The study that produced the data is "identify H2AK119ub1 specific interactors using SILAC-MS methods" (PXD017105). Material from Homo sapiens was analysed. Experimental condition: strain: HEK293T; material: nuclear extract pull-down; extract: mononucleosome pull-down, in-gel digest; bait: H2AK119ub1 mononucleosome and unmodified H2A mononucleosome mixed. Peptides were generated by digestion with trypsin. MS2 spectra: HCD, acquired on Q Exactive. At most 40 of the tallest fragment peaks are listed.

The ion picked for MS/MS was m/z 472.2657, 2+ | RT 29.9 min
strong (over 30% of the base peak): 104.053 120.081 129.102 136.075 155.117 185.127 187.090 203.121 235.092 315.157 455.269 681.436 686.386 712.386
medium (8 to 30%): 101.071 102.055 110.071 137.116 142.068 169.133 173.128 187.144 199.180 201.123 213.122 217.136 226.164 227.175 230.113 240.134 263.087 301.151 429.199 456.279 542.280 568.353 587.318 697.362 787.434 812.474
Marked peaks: 101.071: immonium Q, 104.053: immonium M, 137.116: y1-H2O, 226.164: y2, 235.092: a2, 263.087: b2, 301.151: internal-TQA, 455.269: y4, 456.279: internal-LITQ, 568.353: y5, 681.436: y6, 812.474: y7
Top candidate: MMLITQAK(+8.01)
Reliability: 0.99
Runners-up: none close
Molecular formula: C34[13C]6H74N8[15N]2O11S2; Monoisotopic mass: 942.5122 Da; Backbone bonds with an ion: 5 of 7; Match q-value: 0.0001; Organism: Homo sapiens; Neutral mass: 942.517 Da